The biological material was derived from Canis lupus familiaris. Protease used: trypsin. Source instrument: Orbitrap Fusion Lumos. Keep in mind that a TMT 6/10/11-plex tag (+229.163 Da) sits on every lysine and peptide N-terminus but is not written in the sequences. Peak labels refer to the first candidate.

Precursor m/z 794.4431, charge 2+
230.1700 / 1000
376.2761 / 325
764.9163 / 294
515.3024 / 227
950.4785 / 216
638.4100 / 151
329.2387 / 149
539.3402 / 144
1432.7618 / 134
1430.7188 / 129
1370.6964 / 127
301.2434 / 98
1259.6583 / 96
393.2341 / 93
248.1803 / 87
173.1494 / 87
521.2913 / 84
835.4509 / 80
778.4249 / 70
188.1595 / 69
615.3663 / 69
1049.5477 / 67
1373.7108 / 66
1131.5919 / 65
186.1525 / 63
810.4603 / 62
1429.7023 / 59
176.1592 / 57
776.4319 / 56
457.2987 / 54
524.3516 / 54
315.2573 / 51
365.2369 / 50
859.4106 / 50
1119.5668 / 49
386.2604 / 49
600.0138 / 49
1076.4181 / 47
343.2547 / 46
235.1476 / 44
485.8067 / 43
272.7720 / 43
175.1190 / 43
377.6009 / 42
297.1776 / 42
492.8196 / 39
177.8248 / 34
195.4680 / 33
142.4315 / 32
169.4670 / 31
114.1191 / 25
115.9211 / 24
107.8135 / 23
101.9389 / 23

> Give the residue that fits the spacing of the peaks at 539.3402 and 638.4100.
Subtraction gives 99.0698, which matches the residue mass of valine (V) (99.0684).

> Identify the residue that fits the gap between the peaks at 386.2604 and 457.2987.
Gap 71.0383: alanine (A), residue mass 71.0371.

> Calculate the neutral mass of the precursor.
That works out to 1586.872 Da: (m/z − 1.00728) × 2.

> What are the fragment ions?
  376.2761 y1
  539.3402 y2
  638.4100 y3
  810.4603 y5
  1131.5919 y8
  1259.6583 y10
  329.2387 b1
  386.2604 b2
  457.2987 b3
  615.3663 b5
  778.4249 b6
  835.4509 b7
  950.4785 b8
  1049.5477 b9
  301.2434 a1
  230.1700 tag ion

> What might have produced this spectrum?
VGAGTYGDVYK
Estimated probability: 0.99